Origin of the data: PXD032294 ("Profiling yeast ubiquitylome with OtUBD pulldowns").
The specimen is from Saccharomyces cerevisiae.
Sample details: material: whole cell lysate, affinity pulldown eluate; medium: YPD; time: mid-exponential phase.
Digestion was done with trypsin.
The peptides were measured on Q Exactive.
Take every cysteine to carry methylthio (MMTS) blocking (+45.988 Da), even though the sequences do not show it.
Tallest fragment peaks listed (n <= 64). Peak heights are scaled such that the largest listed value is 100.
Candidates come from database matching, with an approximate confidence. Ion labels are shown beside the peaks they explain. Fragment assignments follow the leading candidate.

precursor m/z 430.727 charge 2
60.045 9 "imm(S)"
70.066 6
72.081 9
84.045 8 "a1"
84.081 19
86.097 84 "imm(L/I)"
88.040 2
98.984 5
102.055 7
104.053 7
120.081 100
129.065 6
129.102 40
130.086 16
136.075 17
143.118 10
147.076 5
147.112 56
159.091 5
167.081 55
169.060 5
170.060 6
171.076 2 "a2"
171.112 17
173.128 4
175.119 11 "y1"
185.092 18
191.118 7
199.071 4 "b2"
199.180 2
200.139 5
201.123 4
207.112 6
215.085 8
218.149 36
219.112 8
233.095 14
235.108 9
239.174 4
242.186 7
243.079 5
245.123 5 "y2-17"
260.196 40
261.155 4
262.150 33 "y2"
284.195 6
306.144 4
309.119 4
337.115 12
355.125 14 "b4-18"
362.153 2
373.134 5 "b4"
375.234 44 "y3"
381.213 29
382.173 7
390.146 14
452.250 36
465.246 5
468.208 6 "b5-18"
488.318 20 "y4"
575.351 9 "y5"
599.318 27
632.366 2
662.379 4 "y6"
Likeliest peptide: [-17.0265]-QSSSLLSR
Reliability: 99%
Chemical formula: C35H61N11O14
Intensity explained: 26%
Cleavages seen: 6 of 7
Source protein: Fatty acid synthase subunit alpha (FAS2, P19097)
Location: 224-231
Organism: Saccharomyces cerevisiae
Order not fixed by the main ion series: Q1-S2